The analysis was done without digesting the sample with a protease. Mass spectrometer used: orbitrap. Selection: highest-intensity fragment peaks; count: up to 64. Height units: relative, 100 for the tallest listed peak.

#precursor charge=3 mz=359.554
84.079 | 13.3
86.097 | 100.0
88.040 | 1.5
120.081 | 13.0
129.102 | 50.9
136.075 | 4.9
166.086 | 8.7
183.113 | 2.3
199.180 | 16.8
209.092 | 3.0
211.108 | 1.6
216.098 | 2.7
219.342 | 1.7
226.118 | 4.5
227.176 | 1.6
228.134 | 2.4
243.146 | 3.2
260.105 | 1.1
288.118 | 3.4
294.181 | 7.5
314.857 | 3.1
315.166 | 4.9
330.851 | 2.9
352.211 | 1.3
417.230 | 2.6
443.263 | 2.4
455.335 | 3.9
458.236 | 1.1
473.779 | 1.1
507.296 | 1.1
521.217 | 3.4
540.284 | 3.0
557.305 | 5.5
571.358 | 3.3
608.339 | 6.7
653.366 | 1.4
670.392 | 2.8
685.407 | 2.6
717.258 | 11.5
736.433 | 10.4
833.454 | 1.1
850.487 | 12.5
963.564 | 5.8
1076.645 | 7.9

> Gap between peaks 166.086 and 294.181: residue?
For a gap of 128.095, the match is lysine (K), with residue mass 128.095.

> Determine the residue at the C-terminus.
That is phenylalanine (F).

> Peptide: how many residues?
A total of 9 residues.

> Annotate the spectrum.
y1+	166.086
y2+	294.181
y4+	507.296
y5+	608.339
y6+	736.433
y7+	850.487
y8+	963.564
b2+	227.176
y7-NH3+	833.454
y7-NH3++	417.230
a2+	199.180
parent+	1076.645
int. TN	216.098
int. LN	228.134
int. NK	243.146
int. TNV	315.166
int. KTNV	443.263
int. NKTN	458.236
Imm-K-NH3	84.079
Imm-L/I	86.097
Imm-F	120.081

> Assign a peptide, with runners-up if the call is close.
LLNKTNVKF (0.99)